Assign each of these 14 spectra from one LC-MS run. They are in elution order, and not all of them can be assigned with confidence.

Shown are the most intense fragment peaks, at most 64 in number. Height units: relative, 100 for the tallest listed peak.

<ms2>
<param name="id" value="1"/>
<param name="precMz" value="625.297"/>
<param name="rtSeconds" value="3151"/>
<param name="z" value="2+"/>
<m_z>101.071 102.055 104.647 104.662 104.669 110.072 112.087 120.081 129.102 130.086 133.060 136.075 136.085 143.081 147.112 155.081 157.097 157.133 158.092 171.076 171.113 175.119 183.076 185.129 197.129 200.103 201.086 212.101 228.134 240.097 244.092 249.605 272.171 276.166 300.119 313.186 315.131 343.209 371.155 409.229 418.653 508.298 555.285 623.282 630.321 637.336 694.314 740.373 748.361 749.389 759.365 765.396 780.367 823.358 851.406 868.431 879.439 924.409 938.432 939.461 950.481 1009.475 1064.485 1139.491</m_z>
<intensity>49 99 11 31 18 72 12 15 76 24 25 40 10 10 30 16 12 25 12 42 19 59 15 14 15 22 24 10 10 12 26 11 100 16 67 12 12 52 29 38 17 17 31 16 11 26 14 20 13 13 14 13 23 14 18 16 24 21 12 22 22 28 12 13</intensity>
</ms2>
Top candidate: (fo)-AAEANQEVHPR
Estimated confidence: fairly high
Bond coverage: 9 of 10 | Measured neutral mass: 1248.579 Da | Residues whose order the peaks leave open: A1-A2
Labelled peaks: 272.171 y2, 102.055 Imm-E, 110.072 Imm-H, 300.119 b3, 175.119 y1, 101.071 Imm-Q, 171.076 b2, 409.229 y3, 371.155 b4, 637.336 y5, 879.439 y7, 950.481 y8, 508.298 y4, 823.358 b8-H2O, 765.396 y6, 112.087 Imm-R-NH3, 158.092 y1-NH3, 315.131 int. EAN, 143.081 a2

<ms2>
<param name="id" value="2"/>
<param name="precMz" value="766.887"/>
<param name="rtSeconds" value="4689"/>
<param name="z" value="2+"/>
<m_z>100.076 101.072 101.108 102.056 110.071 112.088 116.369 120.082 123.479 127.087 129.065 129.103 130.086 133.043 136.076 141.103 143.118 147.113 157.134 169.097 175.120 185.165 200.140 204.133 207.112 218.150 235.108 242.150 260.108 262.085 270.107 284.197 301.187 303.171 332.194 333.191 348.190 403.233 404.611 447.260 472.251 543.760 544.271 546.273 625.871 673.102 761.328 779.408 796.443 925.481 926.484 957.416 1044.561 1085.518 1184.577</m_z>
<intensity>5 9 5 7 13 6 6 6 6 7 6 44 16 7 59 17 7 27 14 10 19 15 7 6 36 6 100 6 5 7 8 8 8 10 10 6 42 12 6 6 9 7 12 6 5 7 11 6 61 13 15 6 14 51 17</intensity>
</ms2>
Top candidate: YALVC(cam)EPARPNGGK isolated at M+1
Estimated confidence: high
Bond coverage: 8 of 13 | Measured neutral mass: 1531.759 Da (M+1 peak) | Residues whose order the peaks leave open: Y1-A2, P7-R9, P10-G12
Labelled peaks: 235.108 b2, 796.443 y8, 136.076 Imm-Y, 1085.518 y10, 129.103 y1-H2O, 348.190 b3, 207.112 a2, 147.113 y1, 141.103 int. PA-CO, 1184.577 y11, 130.086 y1-NH3, 926.484 y9 M+1, 925.481 y9, 169.097 int. PA, 472.251 y5, 284.197 int. ALV, 133.043 Imm-C(cam), 102.056 Imm-E, 779.408 y8-NH3, 447.260 b4, 112.088 Imm-R-NH3, 204.133 y2, 260.108 int. VC(cam), 101.108 Imm-K

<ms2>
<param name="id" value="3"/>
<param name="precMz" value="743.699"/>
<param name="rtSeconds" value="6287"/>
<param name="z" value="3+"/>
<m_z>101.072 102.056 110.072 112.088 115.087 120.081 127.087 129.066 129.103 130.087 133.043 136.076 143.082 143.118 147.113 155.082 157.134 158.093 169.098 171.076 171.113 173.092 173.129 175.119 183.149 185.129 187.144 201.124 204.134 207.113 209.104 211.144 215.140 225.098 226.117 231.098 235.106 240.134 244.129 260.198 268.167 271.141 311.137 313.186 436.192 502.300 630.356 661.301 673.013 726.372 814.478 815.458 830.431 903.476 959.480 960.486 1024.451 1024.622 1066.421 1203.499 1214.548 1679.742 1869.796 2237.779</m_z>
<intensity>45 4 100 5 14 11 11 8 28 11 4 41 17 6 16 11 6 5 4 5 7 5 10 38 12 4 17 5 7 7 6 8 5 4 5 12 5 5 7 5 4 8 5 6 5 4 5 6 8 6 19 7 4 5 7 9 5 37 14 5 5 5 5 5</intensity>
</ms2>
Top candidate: GPGSHSDDGAGQHPIAIQVIDR isolated at M+2
Estimated confidence: fairly high
Bond coverage: 8 of 21 | Measured neutral mass: 2228.075 Da (M+2 peak) | Residues whose order the peaks leave open: G1-P2, G3-H5, S6-Q12, P14-I15, A16-I17, V19-D21
Labelled peaks: 110.072 Imm-H, 101.072 Imm-Q, 175.119 y1, 1024.622 y9, 814.478 y7, 1066.421 b12, 127.087 a2, 155.082 b2, 960.486 b20-H2O++, 313.186 int. AIQ, 1203.499 b13, 158.093 y1-NH3, 436.192 b5, 630.356 y5, 112.088 Imm-R-NH3, 502.300 y4

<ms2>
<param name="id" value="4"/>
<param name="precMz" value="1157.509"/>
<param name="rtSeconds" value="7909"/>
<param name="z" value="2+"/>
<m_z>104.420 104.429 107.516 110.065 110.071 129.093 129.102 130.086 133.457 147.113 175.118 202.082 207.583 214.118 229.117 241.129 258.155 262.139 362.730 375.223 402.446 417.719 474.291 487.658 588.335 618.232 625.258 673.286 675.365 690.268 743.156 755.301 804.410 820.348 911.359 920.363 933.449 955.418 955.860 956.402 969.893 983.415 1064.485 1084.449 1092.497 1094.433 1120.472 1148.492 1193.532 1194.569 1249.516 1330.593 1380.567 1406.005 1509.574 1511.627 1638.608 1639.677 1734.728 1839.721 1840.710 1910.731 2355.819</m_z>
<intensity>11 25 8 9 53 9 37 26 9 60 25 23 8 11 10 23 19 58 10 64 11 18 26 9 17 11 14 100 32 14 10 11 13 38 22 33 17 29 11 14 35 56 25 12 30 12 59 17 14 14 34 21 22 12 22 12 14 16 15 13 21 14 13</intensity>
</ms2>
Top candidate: TREGNDFYHEMEESNVLDK isolated at M+1
Estimated confidence: high
Bond coverage: 14 of 18 | Measured neutral mass: 2313.003 Da (M+1 peak) | Residues whose order the peaks leave open: T1-R2, E3-D6
Labelled peaks: 673.286 b6, 375.223 y3, 147.113 y1, 1120.472 b9, 262.139 y2, 983.415 b8, 110.071 Imm-H, 820.348 b7, 129.102 y1-H2O, 969.893 b16++, 1249.516 b10, 920.363 b15++, 675.365 y6, 955.418 a8, 130.086 y1-NH3, 474.291 y4, 1064.485 y9, 202.082 int. SN, 241.129 b2-NH3, 911.359 b15-H2O++, 1380.567 b11, 1840.710 b15 M+1, 1330.593 y11, 258.155 b2, 933.449 y8, 588.335 y5, 1148.492 precursor-NH3++, 625.258 b10++, 1193.532 y10, 804.410 y7, 1839.721 b15, 214.118 int. NV, 755.301 b12++, 229.117 int. LD

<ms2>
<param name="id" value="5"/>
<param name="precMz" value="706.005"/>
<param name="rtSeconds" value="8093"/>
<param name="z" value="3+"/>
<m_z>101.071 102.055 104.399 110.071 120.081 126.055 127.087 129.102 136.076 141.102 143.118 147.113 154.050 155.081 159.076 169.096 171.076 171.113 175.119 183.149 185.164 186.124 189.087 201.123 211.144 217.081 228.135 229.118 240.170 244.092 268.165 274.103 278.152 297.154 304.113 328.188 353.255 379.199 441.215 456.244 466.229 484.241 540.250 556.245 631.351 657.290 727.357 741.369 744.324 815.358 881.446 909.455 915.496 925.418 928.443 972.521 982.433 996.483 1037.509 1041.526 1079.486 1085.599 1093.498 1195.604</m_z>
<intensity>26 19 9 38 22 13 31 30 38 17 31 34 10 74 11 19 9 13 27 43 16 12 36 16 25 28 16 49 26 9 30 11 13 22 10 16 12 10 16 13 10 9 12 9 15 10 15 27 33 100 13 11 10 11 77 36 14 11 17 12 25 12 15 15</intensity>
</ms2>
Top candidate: RPEC(pam)IAPAQPGGGFDLTC(cam)R
Estimated confidence: very low
Measured neutral mass: 2114.993 Da
Labelled peaks: 175.119 y1, 741.369 b6, 101.071 Imm-Q, 1079.486 y10, 120.081 Imm-F, 102.055 Imm-E, 1037.509 b9, 982.433 y9, 540.250 y10++, 909.455 b8, 925.418 y8

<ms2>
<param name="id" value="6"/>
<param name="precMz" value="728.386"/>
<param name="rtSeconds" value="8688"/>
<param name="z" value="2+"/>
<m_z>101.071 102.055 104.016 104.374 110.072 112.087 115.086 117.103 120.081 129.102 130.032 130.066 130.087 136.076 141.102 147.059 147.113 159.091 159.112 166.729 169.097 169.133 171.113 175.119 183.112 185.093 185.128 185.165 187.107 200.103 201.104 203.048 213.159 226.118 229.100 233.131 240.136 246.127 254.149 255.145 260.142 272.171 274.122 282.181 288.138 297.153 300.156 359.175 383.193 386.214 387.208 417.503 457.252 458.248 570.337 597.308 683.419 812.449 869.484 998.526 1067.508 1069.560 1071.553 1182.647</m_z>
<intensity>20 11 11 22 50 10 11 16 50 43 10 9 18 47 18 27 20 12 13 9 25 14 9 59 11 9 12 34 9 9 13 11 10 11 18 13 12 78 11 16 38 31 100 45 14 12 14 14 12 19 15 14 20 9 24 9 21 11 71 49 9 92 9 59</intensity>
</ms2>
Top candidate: VC(pam)IAEGEILANPR
Estimated confidence: medium
Measured neutral mass: 1454.757 Da
Labelled peaks: 274.122 b2, 1069.560 y10, 246.127 a2, 869.484 y8, 175.119 y1, 1182.647 y11, 998.526 y9, 260.142 int. C(pam)I-CO, 272.171 y2, 570.337 y5, 683.419 y6, 457.252 y4, 386.214 y3, 255.145 y2-NH3, 387.208 b3, 359.175 int. C(pam)IA, 288.138 int. C(pam)I, 300.156 int. GEI, 185.128 int. IA, 102.055 Imm-E, 112.087 Imm-R-NH3

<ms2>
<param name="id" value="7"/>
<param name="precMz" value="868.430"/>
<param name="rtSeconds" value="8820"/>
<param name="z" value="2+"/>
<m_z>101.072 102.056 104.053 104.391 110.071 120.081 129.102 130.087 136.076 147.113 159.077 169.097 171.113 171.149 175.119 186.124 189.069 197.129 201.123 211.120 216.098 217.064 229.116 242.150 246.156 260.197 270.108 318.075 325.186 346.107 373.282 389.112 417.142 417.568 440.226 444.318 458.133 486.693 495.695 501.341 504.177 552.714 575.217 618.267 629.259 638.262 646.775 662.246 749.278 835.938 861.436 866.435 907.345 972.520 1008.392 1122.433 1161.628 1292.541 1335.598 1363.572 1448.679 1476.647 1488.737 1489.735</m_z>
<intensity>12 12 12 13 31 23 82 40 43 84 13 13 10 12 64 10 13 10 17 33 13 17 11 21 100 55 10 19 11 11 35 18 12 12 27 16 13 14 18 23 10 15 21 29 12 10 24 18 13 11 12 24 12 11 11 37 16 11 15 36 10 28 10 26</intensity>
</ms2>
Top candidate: M(ox)S(-h2o)EASASSGTTNLGALLK
Estimated confidence: low
Next best: M(ox)SE(-h2o)ASASSGTTNLGALLK, very low; M(ox)SEAS(-h2o)ASSGTTNLGALLK, very low
Too few site-determining ions to place the modification firmly.
Measured neutral mass: 1734.845 Da
Labelled peaks, assuming the first: 147.113 y1, 129.102 y1-H2O, 260.197 y2, 130.087 y1-NH3, 1122.433 b12, 1363.572 b15, 373.282 y3, 1476.647 b16, 501.341 y5, 242.150 int. LGA, 575.217 b6, 662.246 b7, 217.064 b2, 444.318 y4, 189.069 a2, 749.278 b8, 102.056 Imm-E, 907.345 b10, 417.142 b4, 104.053 Imm-M, 1292.541 b14, 346.107 b3, 1008.392 b11, 270.108 int. S(-h2o)EA, 504.177 b5

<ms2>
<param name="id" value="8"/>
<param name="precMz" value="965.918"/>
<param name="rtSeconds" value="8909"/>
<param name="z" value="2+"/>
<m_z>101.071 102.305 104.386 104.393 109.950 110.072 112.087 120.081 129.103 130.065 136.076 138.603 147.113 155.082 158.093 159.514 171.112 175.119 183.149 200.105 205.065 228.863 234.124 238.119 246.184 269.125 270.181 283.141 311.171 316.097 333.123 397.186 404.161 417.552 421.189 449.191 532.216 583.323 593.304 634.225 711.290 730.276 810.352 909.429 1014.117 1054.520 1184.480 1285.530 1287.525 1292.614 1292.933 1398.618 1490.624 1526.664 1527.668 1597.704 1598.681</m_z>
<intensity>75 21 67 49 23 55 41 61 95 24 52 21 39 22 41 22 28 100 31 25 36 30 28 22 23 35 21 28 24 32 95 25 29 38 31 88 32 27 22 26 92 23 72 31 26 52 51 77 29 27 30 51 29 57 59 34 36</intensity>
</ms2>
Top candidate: M(ox)GQAGALTC(cam)DVVFDNC(cam)R isolated at M+1
Estimated confidence: high
Bond coverage: 11 of 16 | Measured neutral mass: 1929.821 Da (M+1 peak) | Residues whose order the peaks leave open: M1-G2, G5-A6, C9-D10, F13-D14, N15-C16
Labelled peaks: 175.119 y1, 333.123 b3, 711.290 y5, 449.191 y3, 1285.530 y10, 101.071 Imm-Q, 810.352 y6, 120.081 Imm-F, 1527.668 y13 M+1, 1526.664 y13, 1184.480 y9, 1398.618 y11, 158.093 y1-NH3, 112.087 Imm-R-NH3, 205.065 b2, 269.125 b3-CH4SO, 1597.704 y14, 532.216 b6, 316.097 b3-NH3, 909.429 y7, 404.161 b4, 200.105 int. QA

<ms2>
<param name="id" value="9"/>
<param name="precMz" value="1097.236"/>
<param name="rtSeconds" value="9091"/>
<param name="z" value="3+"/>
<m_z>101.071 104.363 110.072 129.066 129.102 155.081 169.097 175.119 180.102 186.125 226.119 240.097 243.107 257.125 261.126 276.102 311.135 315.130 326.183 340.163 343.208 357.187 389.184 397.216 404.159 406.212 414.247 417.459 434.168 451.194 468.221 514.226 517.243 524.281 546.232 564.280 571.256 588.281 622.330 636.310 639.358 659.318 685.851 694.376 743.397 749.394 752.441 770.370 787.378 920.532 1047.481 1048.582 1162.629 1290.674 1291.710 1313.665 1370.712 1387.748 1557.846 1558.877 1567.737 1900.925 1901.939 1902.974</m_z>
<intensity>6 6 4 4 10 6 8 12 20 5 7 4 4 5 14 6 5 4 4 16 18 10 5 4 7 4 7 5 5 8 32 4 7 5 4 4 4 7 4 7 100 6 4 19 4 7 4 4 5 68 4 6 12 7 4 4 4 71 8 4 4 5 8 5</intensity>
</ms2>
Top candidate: IM(ox)QQAAQDAGKPTSSSLGLPGANQPAIPQAPAR isolated at M+2
Estimated confidence: high
Bond coverage: 17 of 32 | Measured neutral mass: 3288.686 Da (M+2 peak) | Residues whose order the peaks leave open: I1-M2, D8-L17, G18-L19, G21-A22, P25-A26, P28-Q29, P31-A32
Labelled peaks: 639.358 y6, 1387.748 y14, 920.532 y9, 468.221 int. PGANQ, 694.376 y14++, 343.208 y3, 340.163 int. NQP, 261.126 b2, 175.119 y1, 1162.629 y11, 1557.846 y16, 169.097 int. PA, 1901.939 b19 M+1, 517.243 b4, 1290.674 y13, 404.159 int. M(ox)QQ, 588.281 b5, 414.247 y4, 226.119 int. QP, 659.318 b6, 155.081 int. PG, 1048.582 y10, 101.071 Imm-Q, 276.102 int. M(ox)Q, 389.184 b3, 257.125 int. QQ, 524.281 b5-CH4SO, 787.378 b7, 1900.925 b19, 186.125 int. GK, 129.066 int. AG, 622.330 y6-NH3, 243.107 int. NQ, 397.216 y4-NH3, 571.256 b5-NH3, 752.441 y7, 326.183 y3-NH3, 1370.712 y14-NH3, 315.130 int. AQD

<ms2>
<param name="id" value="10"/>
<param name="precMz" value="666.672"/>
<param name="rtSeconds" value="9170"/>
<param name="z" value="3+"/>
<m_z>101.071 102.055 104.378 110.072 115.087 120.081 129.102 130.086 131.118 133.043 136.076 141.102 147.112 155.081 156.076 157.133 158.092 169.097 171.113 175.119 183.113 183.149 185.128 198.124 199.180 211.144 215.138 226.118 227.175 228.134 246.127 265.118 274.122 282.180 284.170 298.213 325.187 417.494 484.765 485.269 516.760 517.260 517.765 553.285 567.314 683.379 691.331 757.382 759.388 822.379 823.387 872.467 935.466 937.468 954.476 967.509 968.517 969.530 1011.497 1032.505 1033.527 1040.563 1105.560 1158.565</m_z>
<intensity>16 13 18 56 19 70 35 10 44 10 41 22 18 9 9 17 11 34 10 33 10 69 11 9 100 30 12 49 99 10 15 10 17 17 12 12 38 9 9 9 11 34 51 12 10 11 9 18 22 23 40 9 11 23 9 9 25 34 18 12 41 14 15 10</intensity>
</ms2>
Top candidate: IC(cam)PQVIEFGPC(pam)NATIHK
Estimated confidence: low
Measured neutral mass: 1996.994 Da
Labelled peaks: 120.081 Imm-F, 110.072 Imm-H, 325.187 int. PQV, 129.102 y1-H2O, 147.112 y1, 1011.497 y9, 274.122 b2, 101.071 Imm-Q, 246.127 a2, 102.055 Imm-E, 284.170 y2, 683.379 y6, 1158.565 y10, 130.086 y1-NH3, 133.043 Imm-C(cam), 954.476 y8

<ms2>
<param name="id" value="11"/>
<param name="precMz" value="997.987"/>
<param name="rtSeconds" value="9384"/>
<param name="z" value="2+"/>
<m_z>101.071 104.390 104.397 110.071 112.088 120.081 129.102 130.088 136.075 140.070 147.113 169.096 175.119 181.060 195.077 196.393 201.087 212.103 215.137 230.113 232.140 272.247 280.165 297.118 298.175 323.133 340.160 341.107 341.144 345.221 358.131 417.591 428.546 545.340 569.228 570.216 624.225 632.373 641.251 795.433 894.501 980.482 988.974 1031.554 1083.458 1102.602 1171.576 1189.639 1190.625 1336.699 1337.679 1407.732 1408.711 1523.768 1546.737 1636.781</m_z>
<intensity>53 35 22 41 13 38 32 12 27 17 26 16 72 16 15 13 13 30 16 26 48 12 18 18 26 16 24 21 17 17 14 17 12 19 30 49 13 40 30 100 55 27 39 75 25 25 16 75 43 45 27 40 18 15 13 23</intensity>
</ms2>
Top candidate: QTQNDAFSAHVYSSLIGR isolated at M+1
Estimated confidence: high
Bond coverage: 14 of 17 | Measured neutral mass: 1993.959 Da (M+1 peak) | Residues whose order the peaks leave open: Q1-T2, N4-D5, S14-L15
Labelled peaks: 795.433 y7, 1189.639 y11, 1031.554 y9, 175.119 y1, 894.501 y8, 101.071 a1, 570.216 b5-NH3, 232.140 y2, 1336.699 y12, 110.071 Imm-H, 1407.732 y13, 632.373 y6, 988.974 precursor-NH3++, 120.081 Imm-F, 641.251 b6-NH3, 212.103 b2-H2O, 569.228 b5-H2O, 136.075 Imm-Y, 230.113 b2, 1083.458 b10-NH3, 1102.602 y10, 340.160 b3-H2O, 1636.781 y15, 545.340 y5, 341.144 b3-NH3, 345.221 y3, 112.088 Imm-R-NH3

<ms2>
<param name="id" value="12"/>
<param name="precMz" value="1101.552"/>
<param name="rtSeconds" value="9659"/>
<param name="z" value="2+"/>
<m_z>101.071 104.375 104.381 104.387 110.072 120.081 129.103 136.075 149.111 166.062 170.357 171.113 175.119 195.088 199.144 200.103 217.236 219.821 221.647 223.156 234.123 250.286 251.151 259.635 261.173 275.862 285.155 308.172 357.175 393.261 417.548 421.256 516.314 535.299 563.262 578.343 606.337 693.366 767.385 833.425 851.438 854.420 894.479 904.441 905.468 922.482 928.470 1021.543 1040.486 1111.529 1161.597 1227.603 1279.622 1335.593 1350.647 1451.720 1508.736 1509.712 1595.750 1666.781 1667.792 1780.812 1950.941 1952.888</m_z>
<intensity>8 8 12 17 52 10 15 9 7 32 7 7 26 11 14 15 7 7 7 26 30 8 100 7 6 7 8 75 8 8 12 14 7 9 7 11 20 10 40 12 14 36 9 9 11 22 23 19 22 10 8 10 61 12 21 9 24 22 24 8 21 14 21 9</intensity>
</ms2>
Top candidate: LHGLNASGTAPAAWSPGYFQR isolated at M+1
Estimated confidence: high
Bond coverage: 14 of 20 | Measured neutral mass: 2201.089 Da (M+1 peak) | Residues whose order the peaks leave open: L1-H2, P11-A12, P16-Q20
Labelled peaks: 251.151 b2, 308.172 b3, 1279.622 y11, 110.072 Imm-H, 767.385 y6, 854.420 y7, 223.156 a2, 175.119 y1, 1595.750 y15, 1508.736 y14, 1040.486 y8, 922.482 b10, 1667.792 y16 M+1, 1950.941 y19, 1350.647 y12, 606.337 b6, 1780.812 y17, 851.438 b9, 421.256 b4, 833.425 b9-H2O, 195.088 int. HG, 578.343 a6, 120.081 Imm-F, 1111.529 y9, 693.366 b7, 894.479 a10, 535.299 b5, 1451.720 y13, 136.075 Imm-Y, 1666.781 y16, 285.155 int. GLN, 393.261 a4, 1161.597 b13, 101.071 Imm-Q, 171.113 int. GL

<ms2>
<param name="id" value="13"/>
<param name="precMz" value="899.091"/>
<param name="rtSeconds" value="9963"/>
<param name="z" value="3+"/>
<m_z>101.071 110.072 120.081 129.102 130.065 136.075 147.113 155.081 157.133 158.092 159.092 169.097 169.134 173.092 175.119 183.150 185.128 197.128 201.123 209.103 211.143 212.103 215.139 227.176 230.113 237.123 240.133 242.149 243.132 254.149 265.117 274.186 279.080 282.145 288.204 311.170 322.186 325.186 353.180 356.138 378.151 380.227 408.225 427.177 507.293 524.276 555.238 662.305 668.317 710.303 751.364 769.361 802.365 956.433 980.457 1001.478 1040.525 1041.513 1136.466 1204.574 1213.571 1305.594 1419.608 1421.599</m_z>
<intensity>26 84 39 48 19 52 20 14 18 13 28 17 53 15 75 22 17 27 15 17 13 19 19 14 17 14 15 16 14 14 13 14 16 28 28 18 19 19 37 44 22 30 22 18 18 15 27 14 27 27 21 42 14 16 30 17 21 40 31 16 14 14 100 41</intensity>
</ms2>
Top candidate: SMHAGALTPGGPVVPWGSGNHC(cam)AMFR isolated at M+1
Estimated confidence: fairly high
Bond coverage: 10 of 25 | Measured neutral mass: 2694.251 Da (M+1 peak) | Residues whose order the peaks leave open: S1-H3, G5-A6, P9-G11, P12-V14, P15-W16, G17-M24
Labelled peaks: 1419.608 y12, 110.072 Imm-H, 175.119 y1, 356.138 b3, 769.361 b8, 120.081 Imm-F, 1136.466 y10, 980.457 b11, 159.092 Imm-W, 710.303 y12++, 668.317 b7, 555.238 b6, 408.225 int. PGGPV, 751.364 b8-H2O, 212.103 int. PGG, 322.186 y2, 427.177 b4, 311.170 int. GGPV, 507.293 int. PGGPVV, 242.149 int. GAL, 254.149 int. GPV, 158.092 y1-NH3

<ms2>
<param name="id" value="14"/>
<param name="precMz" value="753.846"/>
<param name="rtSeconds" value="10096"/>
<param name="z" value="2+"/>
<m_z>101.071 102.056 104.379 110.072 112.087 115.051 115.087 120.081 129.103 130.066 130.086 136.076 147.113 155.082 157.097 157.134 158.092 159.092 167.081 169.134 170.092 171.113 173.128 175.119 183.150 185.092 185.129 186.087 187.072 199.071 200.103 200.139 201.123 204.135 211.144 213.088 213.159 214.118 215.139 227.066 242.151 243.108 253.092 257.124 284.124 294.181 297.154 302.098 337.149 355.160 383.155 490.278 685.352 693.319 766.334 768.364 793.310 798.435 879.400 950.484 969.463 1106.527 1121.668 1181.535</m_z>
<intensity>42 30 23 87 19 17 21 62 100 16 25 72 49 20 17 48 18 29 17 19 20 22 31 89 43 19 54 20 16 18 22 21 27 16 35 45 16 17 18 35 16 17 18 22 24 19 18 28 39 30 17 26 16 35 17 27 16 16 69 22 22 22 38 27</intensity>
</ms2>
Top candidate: EDGVNIWGD(-h2o)GSTFK
Estimated confidence: very low
Measured neutral mass: 1505.677 Da
Labelled peaks: 129.103 y1-H2O, 879.400 y8, 120.081 Imm-F, 147.113 y1, 693.319 y7, 227.066 b2-H2O, 102.056 a1, 159.092 Imm-W, 302.098 b3, 130.086 y1-NH3, 1106.527 y10, 294.181 y2, 383.155 b4-H2O

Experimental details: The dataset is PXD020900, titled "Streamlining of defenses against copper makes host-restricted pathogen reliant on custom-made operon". The sample under study is from Bordetella bronchiseptica. The enzyme used for digestion was trypsin. Measurements were performed with Q Exactive as the instrument.